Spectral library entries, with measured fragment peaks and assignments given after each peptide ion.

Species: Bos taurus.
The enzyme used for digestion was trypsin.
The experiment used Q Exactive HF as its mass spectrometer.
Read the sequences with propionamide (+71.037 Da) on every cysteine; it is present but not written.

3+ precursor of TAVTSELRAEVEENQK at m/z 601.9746
* 129.1025,"187" <y1-H2O>
* 130.0865,"77" <y1-NH3>
* 143.1187,"91" <int(AV-CO)>
* 145.0969,"817" <a2>
* 145.1094,"49"
* 147.1130,"170" <y1>
* 171.1116,"53" <int(AV)>
* 173.0919,"959" <b2>
* 173.1283,"112" <int(VT-CO)>
* 175.1194,"176"
* 201.1239,"105" <int(VT)>
* 212.9517,"60"
* 212.9685,"240"
* 216.0962,"61"
* 252.1369,"58"
* 258.1478,"49" <y2-NH3>
* 260.1973,"119"
* 268.1652,"88"
* 270.1460,"49"
* 272.1618,"119" <b3>
* 275.1700,"56" <y2>
* 297.1555,"59"
* 298.1407,"55"
* 345.2260,"203"
* 373.2057,"55" <b4>
* 389.2143,"60" <y3>
* 428.6914,"59"
* 435.8116,"51"
* 460.2518,"144"
* 480.8215,"58"
* 483.2508,"50"
* 518.2513,"54" <y4>
* 544.0169,"55"
* 573.3329,"171"
* 584.3152,"79"
* 590.7968,"67"
* 592.7992,"260"
* 608.3182,"131" <y10²⁺>
* 647.2947,"62" <y5>
* 673.3433,"68"
* 688.3627,"149"
* 716.3580,"324" <y12²⁺>
* 717.3704,"69"
* 746.3688,"95" <y6>
* 757.8796,"62" <y13-H2O²⁺>
* 758.3776,"87" <y13-NH3²⁺>
* 759.3980,"244"
* 766.8805,"999" <y13²⁺>
* 795.3688,"83"
* 807.9059,"118" <y14-NH3²⁺>
* 808.3861,"64"
* 816.4150,"696" <y14²⁺>
* 817.4072,"267"
* 831.4547,"75"
* 832.4410,"57"
* 888.4460,"140"
* 918.4832,"301"
* 987.4968,"72"
* 1015.5104,"69"
* 1020.4389,"77"
* 1031.5709,"93"
Conf.: confident

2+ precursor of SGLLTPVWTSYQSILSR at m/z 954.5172
* 136.0758,"58" <immonium Y>
* 138.0547,"59"
* 145.0617,"40" <b2>
* 159.0922,"40" <immonium W>
* 159.6336,"45"
* 168.0655,"45"
* 169.1332,"113" <int(PV-CO)>
* 175.1190,"80" <y1>
* 187.1434,"42" <int(LT-CO)>
* 197.1278,"104" <int(PV)>
* 199.1818,"39"
* 204.0878,"81"
* 213.1228,"52"
* 215.1391,"90" <int(LT)>
* 230.1508,"57" <a3>
* 236.4768,"39"
* 246.1094,"57"
* 258.1441,"387" <b3>
* 284.1975,"34" <int(GLL)>
* 296.1604,"53"
* 298.1774,"36" <int(TPV)>
* 300.2951,"34"
* 303.5529,"76"
* 314.1693,"68"
* 331.1967,"61"
* 341.1809,"162"
* 343.2369,"44"
* 359.1925,"100"
* 368.5998,"36"
* 371.2290,"72" <b4>
* 375.2347,"70" <y3>
* 426.2689,"41"
* 436.2547,"59"
* 444.2826,"69" <a5>
* 454.2632,"113" <b5-H2O>
* 472.2770,"143" <b5>
* 484.2514,"43" <int(TPVW)>
* 592.2347,"36"
* 668.3961,"52" <b7>
* 703.4079,"74" <y6>
* 718.8779,"79" <y12²⁺>
* 719.3854,"83" <y12²⁺ iso1>
* 769.4095,"45" <y13²⁺>
* 796.8360,"40"
* 863.4302,"43"
* 866.4672,"101" <y7>
* 945.9717,"66"
* 1054.5524,"280" <y9>
* 1240.6296,"273" <y10>
* 1242.6095,"43"
* 1339.7030,"63" <y11>
* 1340.6902,"48"
* 1419.7727,"53"
* 1420.7438,"54"
* 1436.7498,"999" <y12>
* 1537.8041,"149" <y13>
* 1538.7815,"131"
Conf.: confident

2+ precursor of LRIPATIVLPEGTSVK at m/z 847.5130
* 129.1030,"117" <y1-H2O>
* 130.0863,"96" <y1-NH3>
* 147.1127,"293" <y1>
* 157.6116,"43"
* 175.1190,"65"
* 183.1494,"49"
* 185.1649,"89"
* 212.9630,"236"
* 227.1034,"87" <int(PE)>
* 242.1501,"64"
* 246.1821,"129" <y2>
* 253.1670,"130" <b2-NH3>
* 270.1940,"112" <b2>
* 275.1197,"51"
* 290.1473,"108"
* 299.1766,"51"
* 303.5544,"75"
* 333.2133,"148" <y3>
* 367.1624,"62"
* 371.1954,"80"
* 385.1747,"53" <int(PEGT)>
* 432.7906,"90" <b8²⁺>
* 434.2616,"68" <y4>
* 454.1944,"71"
* 491.2849,"219" <y5>
* 502.2245,"270"
* 561.3107,"53"
* 617.2559,"55"
* 652.4127,"64" <b6>
* 717.3768,"606" <y7>
* 717.4942,"63"
* 765.4953,"108" <b7>
* 783.4133,"122"
* 830.0279,"59"
* 830.4691,"102" <y8>
* 836.5782,"79" <a8>
* 838.5153,"225" <prec-H2O²⁺>
* 864.5707,"305" <b8>
* 890.3727,"113"
* 949.6568,"135" <a9>
* 950.6837,"93"
* 977.6475,"999" <b9>
* 1003.4479,"109"
* 1015.5344,"75"
* 1203.7607,"152" <b11>
* 1311.7610,"122" <y13>
* 1448.8417,"61" <b14>
* 1519.9053,"65"
* 1547.9446,"119" <b15>
Conf.: confident